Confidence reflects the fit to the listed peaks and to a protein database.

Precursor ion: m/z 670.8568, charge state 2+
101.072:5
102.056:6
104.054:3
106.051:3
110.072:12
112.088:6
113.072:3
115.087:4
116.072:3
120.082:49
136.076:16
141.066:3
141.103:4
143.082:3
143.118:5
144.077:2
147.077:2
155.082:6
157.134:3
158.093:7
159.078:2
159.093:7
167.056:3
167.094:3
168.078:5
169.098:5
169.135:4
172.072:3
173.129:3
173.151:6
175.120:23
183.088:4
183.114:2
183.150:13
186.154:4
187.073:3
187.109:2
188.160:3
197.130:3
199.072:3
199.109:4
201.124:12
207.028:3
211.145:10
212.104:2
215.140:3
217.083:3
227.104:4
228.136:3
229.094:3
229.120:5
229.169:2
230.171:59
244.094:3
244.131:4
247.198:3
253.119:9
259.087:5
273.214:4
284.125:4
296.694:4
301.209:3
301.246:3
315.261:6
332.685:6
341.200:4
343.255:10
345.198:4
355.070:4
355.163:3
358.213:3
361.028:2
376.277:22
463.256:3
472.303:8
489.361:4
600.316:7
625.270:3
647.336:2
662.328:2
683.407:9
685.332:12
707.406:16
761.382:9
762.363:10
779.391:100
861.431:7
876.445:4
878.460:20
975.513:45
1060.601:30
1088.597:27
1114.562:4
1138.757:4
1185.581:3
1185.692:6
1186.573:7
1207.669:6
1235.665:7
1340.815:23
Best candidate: (tmt)-YRDDVPLFS (95%)
Formula: C59[13C]4H94N13[15N]O18
Calculated monoisotopic mass: 1339.6975 Da
Mass error: +1.1 ppm
Matched intensity: 49%
From protein: Ribonuclease E (cafA2, Q0K8K8)
Observed mass: 1339.699 Da
Termini: one end was not made by the enzyme
Order not fixed by the main ion series: Y1-D4
Annotated peaks: 106.05 y1+ | 253.12 y2+ | 463.26 y4+ | 779.39 b4+ | 878.46 b5+ | 975.51 b6+ | 1088.60 b7+ | 1235.67 b8+ | 647.34 b3-NH3+ | 761.38 b4-H2O+ | 762.36 b4-NH3+ | 861.43 b5-NH3+ | 1060.60 a7+ | 1207.67 a8+ | 358.21 int. PLF | 112.09 Imm-R-NH3 | 120.08 Imm-F | 136.08 Imm-Y | 230.17 intact tag

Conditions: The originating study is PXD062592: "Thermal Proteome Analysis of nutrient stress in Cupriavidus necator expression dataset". Origin (species): Cupriavidus necator H16. Conditions of this sample: strain: H16; material: cells. Protease: trypsin. Acquisition was done on Q Exactive. The peak lists were processed by MaxQuant, which moves fragments of known charge to their 1+ m/z.